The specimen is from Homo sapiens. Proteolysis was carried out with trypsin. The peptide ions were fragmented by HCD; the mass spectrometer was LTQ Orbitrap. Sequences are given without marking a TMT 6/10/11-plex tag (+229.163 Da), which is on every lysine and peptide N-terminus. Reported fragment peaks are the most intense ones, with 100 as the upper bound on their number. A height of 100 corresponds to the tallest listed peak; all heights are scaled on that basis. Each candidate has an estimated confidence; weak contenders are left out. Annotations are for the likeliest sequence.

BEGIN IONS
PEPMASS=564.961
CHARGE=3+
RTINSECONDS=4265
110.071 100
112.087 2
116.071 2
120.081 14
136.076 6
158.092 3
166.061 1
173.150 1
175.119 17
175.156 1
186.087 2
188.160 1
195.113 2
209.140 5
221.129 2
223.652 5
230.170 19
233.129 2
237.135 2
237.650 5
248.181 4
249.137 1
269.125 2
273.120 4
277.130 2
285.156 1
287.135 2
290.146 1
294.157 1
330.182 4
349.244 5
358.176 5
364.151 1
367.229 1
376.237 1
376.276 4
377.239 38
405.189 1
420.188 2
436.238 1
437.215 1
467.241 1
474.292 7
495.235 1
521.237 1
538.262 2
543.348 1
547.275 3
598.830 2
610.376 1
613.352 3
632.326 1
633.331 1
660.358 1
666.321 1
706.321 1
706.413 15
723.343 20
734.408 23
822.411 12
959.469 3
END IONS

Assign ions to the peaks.
Imm-H = 110.071, b1 = 377.239, b4 = 734.408, y6 = 723.343, tag ion = 230.170, y1 = 175.119, a4 = 706.413, Imm-F = 120.081, y7 = 822.411, b2 = 474.292, Imm-Y = 136.076, a1 = 349.244, internal HV-CO = 209.140, internal PPY = 358.176, y2-NH3 = 273.120, y1-NH3 = 158.092, y8 = 959.469, internal GQ = 186.087, internal HV = 237.135, y4 = 538.262, internal GQT = 287.135, y3-NH3 = 420.188, Imm-R-NH3 = 112.087, internal GQT-H2O = 269.125, internal PP = 195.113, b5^2 = 436.238, y6-NH3 = 706.321, internal HVG = 294.157, a3 = 543.348, y4-NH3 = 521.237, y5 = 666.321, y3 = 437.215, internal VGQ = 285.156, y2 = 290.146, internal TFD = 364.151, internal PPYH = 495.235

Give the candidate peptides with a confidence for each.
FPPYHVGQTFDR, 0.99